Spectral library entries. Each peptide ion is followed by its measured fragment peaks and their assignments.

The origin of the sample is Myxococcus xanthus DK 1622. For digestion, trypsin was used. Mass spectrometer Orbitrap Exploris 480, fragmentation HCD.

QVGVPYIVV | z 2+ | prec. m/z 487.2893
254.150 27 GVP internal
261.124 40 PY internal
272.161 13
278.149 7
285.156 22 b(3)
310.217 10
317.214 7
320.203 7
327.241 12
338.218 13
339.201 25
346.212 10
356.229 20 a(4)
366.214 26 b(4)-H2O
367.199 18 b(4)-NH3
374.208 37 PYI internal
384.224 77 b(4)
385.234 9
389.178 10
389.244 5
452.284 11
479.755 10
481.279 19 b(5)
502.263 28
516.273 6
517.342 7
530.298 7
545.274 10
588.373 33
594.283 10
599.324 7
601.336 20
616.346 12 a(6)
617.841 6
626.331 28 b(6)-H2O
629.366 10
632.265 10
644.340 100 b(6)
658.358 23
692.402 6
701.453 27
702.467 9
729.431 24 a(7)
739.413 24 b(7)-H2O
757.426 54 b(7)
814.541 10
Certainty: 0.95

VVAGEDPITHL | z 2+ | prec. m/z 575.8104
251.150 3 y(2)-H2O
255.146 2
258.109 4 AGE internal
263.143 2
269.161 14 y(2)
270.183 6 b(3)
274.122 2
285.194 3
302.099 2 GED internal
313.187 9
323.688 3
333.175 2
357.177 2 VAGE internal
363.172 3
370.209 15 y(3)
373.137 6 AGED internal
373.192 4
398.278 2
426.271 2
443.241 3
449.252 3 PITH internal
460.267 4
476.744 2 y(9)(2+)
478.276 4
479.215 2
521.283 2
526.275 3 y(10)(2+)
528.276 3
547.304 2
558.307 3
564.293 3
566.316 6
580.346 35 y(5)
592.302 2
609.364 4
622.337 2
646.370 4
655.322 2
656.330 3
666.293 3
684.318 4
695.372 12 y(6)
737.312 3
750.346 3
784.409 2
794.450 4
803.371 3
808.358 4
809.481 3
821.383 8
824.413 5 y(7)
836.462 3
839.396 2
863.437 2
867.500 3
881.438 30 y(8)
893.517 3
921.448 3
924.506 16
934.459 6 y(9)-H2O
952.475 100 y(9)
966.569 2
1047.567 4
1051.542 7 y(10)
Certainty: 0.99

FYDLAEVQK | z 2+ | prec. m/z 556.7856
251.123 8
253.094 6
256.167 7
257.163 14 y(2)-H2O
258.145 15 y(2)-NH3
262.119 21
274.187 31
275.169 16 y(2)
283.144 100 a(2)
296.123 7
300.157 8 DLA internal
308.172 45
311.137 16 b(2)
314.133 12
316.165 11
338.675 9
341.213 8
342.216 13
362.676 11
370.254 7
374.241 15 y(3)
385.220 9
403.231 24
413.296 10
426.167 24 b(3)
429.198 16 DLAE internal
436.210 9
441.292 13
445.174 10
503.285 11 y(4)
508.219 6
518.258 34
528.266 7
534.249 7
547.790 6 prec-H2O(2+)
574.322 29 y(5)
575.280 34
603.288 12
621.299 36
639.249 10
646.357 10
668.331 7
681.805 13
687.407 24 y(6)
706.283 13
724.348 13
734.329 11
752.341 64
771.364 50
802.431 95 y(7)
805.351 14
806.370 6
842.442 7
871.406 7
899.408 36
900.383 21
911.459 9
918.432 41
965.489 33 y(8)
968.428 6
985.459 9
996.432 8
1013.451 52
1049.477 8
Certainty: 0.99